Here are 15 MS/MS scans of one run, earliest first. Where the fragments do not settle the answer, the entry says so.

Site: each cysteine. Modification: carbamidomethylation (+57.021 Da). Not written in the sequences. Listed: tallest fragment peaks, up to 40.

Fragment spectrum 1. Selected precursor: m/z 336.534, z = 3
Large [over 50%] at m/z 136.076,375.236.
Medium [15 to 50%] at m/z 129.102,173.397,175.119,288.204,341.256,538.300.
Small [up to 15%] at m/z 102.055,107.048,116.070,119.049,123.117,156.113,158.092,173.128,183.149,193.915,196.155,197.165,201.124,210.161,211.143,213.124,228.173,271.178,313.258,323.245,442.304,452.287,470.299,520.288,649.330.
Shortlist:
1. KVLEYSLR, probability 99%
Cleavages seen: 6 of 7
Fragment matches:
375.236 → y3
136.076 → imm(Y)
288.204 → y2
175.119 → y1
538.300 → y4
341.256 → b3
102.055 → imm(E)
470.299 → b4
173.128 → internal-SL-CO
649.330 → y5-H2O
158.092 → y1-NH3
323.245 → b3-H2O
452.287 → b4-H2O
442.304 → a4
228.173 → b2
210.161 → b2-H2O
211.143 → b2-NH3
271.178 → y2-NH3
201.124 → internal-SL
520.288 → y4-H2O
313.258 → a3

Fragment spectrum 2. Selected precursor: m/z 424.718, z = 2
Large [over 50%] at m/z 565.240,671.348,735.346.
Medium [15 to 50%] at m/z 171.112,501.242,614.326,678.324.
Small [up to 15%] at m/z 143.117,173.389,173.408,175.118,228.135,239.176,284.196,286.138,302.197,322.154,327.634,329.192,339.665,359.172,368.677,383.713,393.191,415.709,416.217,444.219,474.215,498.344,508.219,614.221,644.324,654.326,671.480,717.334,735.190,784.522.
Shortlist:
1. IGLGDAM(ox)R, probability 99%
Cleavages seen: 7 of 7
Fragment matches:
735.346 → y7
565.240 → y5
671.348 → y7-CH4SO
501.242 → y5-CH4SO
171.112 → b2
678.324 → y6
614.326 → y6-CH4SO
393.191 → y3
143.117 → a2
339.665 → y6++
508.219 → y4
329.192 → y3-CH4SO
444.219 → y4-CH4SO
175.118 → y1
284.196 → b3
717.334 → y7-H2O
415.709 → parent-H2O++
228.135 → internal-GLG
359.172 → y7-H2O++
322.154 → y2
286.138 → internal-LGD

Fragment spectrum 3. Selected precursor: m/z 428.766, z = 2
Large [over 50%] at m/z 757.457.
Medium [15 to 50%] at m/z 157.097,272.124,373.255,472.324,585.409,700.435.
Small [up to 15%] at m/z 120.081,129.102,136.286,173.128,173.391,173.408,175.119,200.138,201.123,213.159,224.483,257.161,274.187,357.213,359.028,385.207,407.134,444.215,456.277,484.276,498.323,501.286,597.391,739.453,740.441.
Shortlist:
1. VGDLVVVR, probability 99%
Cleavages seen: 7 of 7
Fragment matches:
757.457 → y7
472.324 → y4
700.435 → y6
373.255 → y3
585.409 → y5
272.124 → b3
157.097 → b2
175.119 → y1
385.207 → b4
357.213 → a4
129.102 → a2
739.453 → y7-H2O
274.187 → y2
484.276 → b5
257.161 → y2-NH3
213.159 → internal-LV

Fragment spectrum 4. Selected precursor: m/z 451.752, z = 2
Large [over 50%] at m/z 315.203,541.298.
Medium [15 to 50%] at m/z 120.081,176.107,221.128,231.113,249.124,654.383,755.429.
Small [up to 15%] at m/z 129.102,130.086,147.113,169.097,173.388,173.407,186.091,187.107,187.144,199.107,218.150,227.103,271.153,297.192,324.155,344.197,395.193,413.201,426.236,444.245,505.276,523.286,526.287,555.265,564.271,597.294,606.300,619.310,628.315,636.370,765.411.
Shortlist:
1. FTIPEPAK, probability 99%
Cleavages seen: 7 of 7
Fragment matches:
541.298 → y5
315.203 → y3
120.081 → imm(F)
221.128 → a2
654.383 → y6
231.113 → b2-H2O
249.124 → b2
755.429 → y7
227.103 → internal-PE
147.113 → y1
344.197 → b3-H2O
271.153 → y5++
426.236 → y4-H2O
395.193 → internal-PEPA
297.192 → y3-H2O
444.245 → y4
218.150 → y2
129.102 → y1-H2O
169.097 → internal-PA
199.107 → internal-PE-CO
636.370 → y6-H2O
523.286 → y5-H2O
130.086 → y1-NH3
324.155 → internal-PEP

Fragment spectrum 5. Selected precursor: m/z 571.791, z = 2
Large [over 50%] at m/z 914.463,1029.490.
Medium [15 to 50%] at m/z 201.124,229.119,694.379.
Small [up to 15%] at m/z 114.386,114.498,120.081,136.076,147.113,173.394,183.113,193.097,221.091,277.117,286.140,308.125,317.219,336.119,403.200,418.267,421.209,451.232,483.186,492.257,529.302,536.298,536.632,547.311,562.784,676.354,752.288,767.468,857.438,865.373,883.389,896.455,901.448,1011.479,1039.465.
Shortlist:
1. IDGYFETGLK, probability 99%
Cleavages seen: 9 of 9
Fragment matches:
1029.490 → y9
914.463 → y8
694.379 → y6
229.119 → b2
201.124 → a2
1011.479 → y9-H2O
418.267 → y4
286.140 → b3
547.311 → y5
857.438 → y7
317.219 → y3
193.097 → internal-GY-CO
136.076 → imm(Y)
147.113 → y1
120.081 → imm(F)
883.389 → b8
336.119 → internal-DGY
529.302 → y5-H2O
896.455 → y8-H2O
865.373 → b8-H2O
483.186 → internal-DGYF
221.091 → internal-GY
562.784 → parent-H2O++
277.117 → internal-FE

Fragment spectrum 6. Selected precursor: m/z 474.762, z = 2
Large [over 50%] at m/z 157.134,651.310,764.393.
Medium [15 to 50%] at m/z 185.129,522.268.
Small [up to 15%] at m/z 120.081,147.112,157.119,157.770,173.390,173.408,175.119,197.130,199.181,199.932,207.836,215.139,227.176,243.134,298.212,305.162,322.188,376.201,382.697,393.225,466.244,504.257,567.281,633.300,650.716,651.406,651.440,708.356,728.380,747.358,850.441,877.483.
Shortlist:
1. ALLEEAFR, probability 99%
Cleavages seen: 7 of 7
Fragment matches:
764.393 → y6
651.310 → y5
157.134 → a2
522.268 → y4
185.129 → b2
393.225 → y3
175.119 → y1
215.139 → internal-LE-CO
243.134 → internal-LE
633.300 → y5-H2O
199.181 → internal-LL-CO
504.257 → y4-H2O
466.244 → parent-NH3++
305.162 → y2-NH3
227.176 → internal-LL
322.188 → y2
298.212 → b3
120.081 → imm(F)
382.697 → y6++
877.483 → y7
376.201 → y3-NH3

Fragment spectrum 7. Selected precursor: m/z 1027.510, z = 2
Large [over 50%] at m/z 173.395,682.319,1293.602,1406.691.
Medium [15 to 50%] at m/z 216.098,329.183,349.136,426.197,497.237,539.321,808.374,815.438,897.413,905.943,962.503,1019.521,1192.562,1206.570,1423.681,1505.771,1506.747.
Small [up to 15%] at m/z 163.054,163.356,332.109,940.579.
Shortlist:
1. SGVASFVLSDEKACLDEVK, probability 90%
Cleavages seen: 6 of 18
Fragment matches:
1293.602 → y11
1406.691 → y12
329.183 → internal-EKA
1206.570 → y10
905.943 → y16++
1505.771 → y13
962.503 → y8
332.109 → internal-SDE

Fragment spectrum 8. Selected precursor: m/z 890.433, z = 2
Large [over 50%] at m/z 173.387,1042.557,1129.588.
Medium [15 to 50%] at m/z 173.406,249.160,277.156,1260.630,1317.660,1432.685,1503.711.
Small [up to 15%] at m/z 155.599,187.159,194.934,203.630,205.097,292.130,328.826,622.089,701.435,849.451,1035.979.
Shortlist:
1. YLADGMSPEDAGITAIR, probability 90%
Cleavages seen: 7 of 16
Fragment matches:
1042.557 → y10
1129.588 → y11
249.160 → a2
1503.711 → y15
1317.660 → y13
1432.685 → y14
277.156 → b2
1260.630 → y12
701.435 → y7

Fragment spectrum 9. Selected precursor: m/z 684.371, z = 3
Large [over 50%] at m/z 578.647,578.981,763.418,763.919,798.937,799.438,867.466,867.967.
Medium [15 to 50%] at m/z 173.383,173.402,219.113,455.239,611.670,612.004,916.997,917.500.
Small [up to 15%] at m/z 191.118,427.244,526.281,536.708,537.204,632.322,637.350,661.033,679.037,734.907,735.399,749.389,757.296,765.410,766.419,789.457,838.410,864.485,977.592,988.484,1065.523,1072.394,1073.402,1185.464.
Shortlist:
1. AFVHAGYNVFRPIFVGTR, probability 90%
Cleavages seen: 6 of 17
Fragment matches:
578.981 → y15+++ 13C
799.438 → y14++ 13C
867.967 → y15++ 13C
798.937 → y14++
578.647 → y15+++
763.919 → y13++ 13C
867.466 → y15++
763.418 → y13++
612.004 → y16+++ 13C
611.670 → y16+++
917.500 → y16++ 13C
916.997 → y16++
219.113 → b2
455.239 → b4
191.118 → a2
526.281 → b5
427.244 → a4
734.907 → y12++
789.457 → y7

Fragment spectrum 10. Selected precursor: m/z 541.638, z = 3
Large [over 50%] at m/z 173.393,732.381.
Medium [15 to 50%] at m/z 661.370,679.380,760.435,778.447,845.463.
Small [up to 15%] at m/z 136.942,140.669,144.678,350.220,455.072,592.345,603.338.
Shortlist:
1. HLVIESVIEDIEVK, probability 90%
Cleavages seen: 6 of 13
Fragment matches:
732.381 → y6
845.463 → y7
661.370 → b6-H2O
760.435 → b7-H2O
679.380 → b6
778.447 → b7
592.345 → b5
350.220 → b3
603.338 → y5

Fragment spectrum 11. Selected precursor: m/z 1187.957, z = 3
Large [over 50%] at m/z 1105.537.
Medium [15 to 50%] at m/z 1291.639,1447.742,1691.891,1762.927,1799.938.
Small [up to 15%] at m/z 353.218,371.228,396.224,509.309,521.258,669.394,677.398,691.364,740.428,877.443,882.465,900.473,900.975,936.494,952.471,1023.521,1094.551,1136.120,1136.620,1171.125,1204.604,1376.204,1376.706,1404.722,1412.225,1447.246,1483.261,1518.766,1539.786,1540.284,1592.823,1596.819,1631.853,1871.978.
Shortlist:
1. AVSLLNAAAGNGIAHTMVAPALNLSVPMWGLSGTEK, probability 90%
Cleavages seen: 17 of 35
Fragment matches:
1105.537 → y10
1291.639 → y12
1762.927 → b19
1691.891 → b18
1447.742 → y29++ 13C
1799.938 → y17
1540.284 → y31++ 13C
1204.604 → y11
1136.620 → b24++ 13C
900.975 → y17++ 13C
1518.766 → y14
1376.706 → y27++ 13C
1404.722 → y13
900.473 → y17++
1136.120 → b24++
396.224 → internal-PALN
1539.786 → y31++
691.364 → y7
353.218 → b4-H2O
669.394 → b7
509.309 → internal-PALNL
877.443 → y8
1592.823 → b17
1447.246 → y29++
521.258 → y5
1376.204 → y27++
371.228 → b4
1171.125 → b25-NH3++
740.428 → b8
1631.853 → y15

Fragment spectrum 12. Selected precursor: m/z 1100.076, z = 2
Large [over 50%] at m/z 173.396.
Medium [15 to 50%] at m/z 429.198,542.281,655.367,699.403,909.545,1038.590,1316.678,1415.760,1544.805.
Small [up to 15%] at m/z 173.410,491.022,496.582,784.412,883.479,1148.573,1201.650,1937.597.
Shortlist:
1. DALELIEVDYEPLPAVVDAK, probability 90%
Cleavages seen: 9 of 19
Fragment matches:
909.545 → y9
1316.678 → y12
1544.805 → y14
1415.760 → y13
542.281 → b5
699.403 → y7
429.198 → b4
655.367 → b6
1038.590 → y10
883.479 → b8
784.412 → b7
1201.650 → y11

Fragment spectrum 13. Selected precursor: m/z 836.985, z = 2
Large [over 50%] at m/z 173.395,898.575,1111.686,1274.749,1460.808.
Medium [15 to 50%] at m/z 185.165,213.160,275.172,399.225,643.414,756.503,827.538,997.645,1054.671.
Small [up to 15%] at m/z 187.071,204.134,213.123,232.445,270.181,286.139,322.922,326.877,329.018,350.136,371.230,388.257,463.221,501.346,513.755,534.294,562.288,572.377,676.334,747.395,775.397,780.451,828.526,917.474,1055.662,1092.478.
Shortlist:
1. LVGEYGGVAALAALLAGK, probability 99%
Cleavages seen: 16 of 17
Fragment matches:
1111.686 → y13
898.575 → y10
1274.749 → y14
1460.808 → y16
827.538 → y9
1054.671 → y12
185.165 → a2
213.160 → b2
399.225 → b4
997.645 → y11
643.414 → y7
275.172 → y3
756.503 → y8
572.377 → y6
775.397 → b8
350.136 → internal-GEY
270.181 → b3
534.294 → a5
501.346 → y5
562.288 → b5
676.334 → b7
388.257 → y4
371.230 → y4-NH3
780.451 → y17++
917.474 → b10
204.134 → y2
187.071 → internal-GE
286.139 → internal-VGE

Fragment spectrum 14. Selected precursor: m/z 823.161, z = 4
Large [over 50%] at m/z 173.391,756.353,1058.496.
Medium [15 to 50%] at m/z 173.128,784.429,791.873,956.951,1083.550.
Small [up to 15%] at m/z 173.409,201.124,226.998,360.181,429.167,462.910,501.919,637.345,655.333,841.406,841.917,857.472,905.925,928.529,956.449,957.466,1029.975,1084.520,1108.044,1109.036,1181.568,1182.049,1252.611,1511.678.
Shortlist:
1. SLSAAATAIAAFVGFTEVAPTDDPSDPEGTKPR, probability 90%
Cleavages seen: 14 of 32
Fragment matches:
756.353 → y14++
1058.496 → y20++
791.873 → y15++
1083.550 → y10
784.429 → y7
956.951 → y18++ 13C
173.128 → a2
905.925 → y17++
1252.611 → y24++
1029.975 → y19++
1181.568 → y22++
956.449 → y18++
1511.678 → y14
655.333 → b8-H2O
1108.044 → y21++
857.472 → b10
841.406 → y16++
201.124 → b2

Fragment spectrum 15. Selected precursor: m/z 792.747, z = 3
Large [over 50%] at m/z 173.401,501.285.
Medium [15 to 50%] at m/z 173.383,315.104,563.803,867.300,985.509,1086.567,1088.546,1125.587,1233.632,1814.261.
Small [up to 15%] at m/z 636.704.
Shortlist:
1. QPSFLEGLASLFTQDQLPAWK, probability 60%
2. none of these, probability 40%
Fragment matches:
501.285 → y4
1125.587 → b11-H2O
1086.567 → y9
1233.632 → y10
985.509 → y8

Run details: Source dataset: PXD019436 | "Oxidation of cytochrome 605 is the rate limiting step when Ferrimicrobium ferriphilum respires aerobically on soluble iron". Sample species: Ferrimicrobium acidiphilum DSM 19497. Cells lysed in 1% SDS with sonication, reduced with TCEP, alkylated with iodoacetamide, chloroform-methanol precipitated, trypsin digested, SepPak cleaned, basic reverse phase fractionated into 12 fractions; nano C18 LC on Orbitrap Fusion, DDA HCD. Digestion was done with trypsin. The instrument was Orbitrap Fusion, and the fragmentation method was HCD.